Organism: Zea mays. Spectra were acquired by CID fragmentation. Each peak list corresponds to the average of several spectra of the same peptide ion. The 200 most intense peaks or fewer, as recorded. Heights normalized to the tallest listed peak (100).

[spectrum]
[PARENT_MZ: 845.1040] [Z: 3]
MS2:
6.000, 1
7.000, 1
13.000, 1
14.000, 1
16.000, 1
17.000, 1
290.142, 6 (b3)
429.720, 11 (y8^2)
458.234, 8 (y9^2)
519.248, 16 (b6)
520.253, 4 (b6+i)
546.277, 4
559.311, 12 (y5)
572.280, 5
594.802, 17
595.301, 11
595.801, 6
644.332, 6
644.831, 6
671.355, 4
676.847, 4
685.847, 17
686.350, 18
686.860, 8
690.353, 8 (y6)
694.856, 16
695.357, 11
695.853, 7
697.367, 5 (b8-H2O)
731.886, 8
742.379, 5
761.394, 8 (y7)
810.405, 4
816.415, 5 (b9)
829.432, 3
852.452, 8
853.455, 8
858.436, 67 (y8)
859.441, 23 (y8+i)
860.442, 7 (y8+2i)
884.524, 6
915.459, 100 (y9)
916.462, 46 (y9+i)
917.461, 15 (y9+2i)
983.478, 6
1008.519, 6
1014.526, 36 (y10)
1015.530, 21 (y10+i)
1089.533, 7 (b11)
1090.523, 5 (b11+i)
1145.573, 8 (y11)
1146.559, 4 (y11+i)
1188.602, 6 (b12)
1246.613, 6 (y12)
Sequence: FAAAGTPVTC(+57.02)IVVTMVGPAMVDVAR
Confidence: 0.99
PTMs: carbamidomethylation on C10 | Elemental formula: C111H185N29O32S3 | Intensity explained: 69%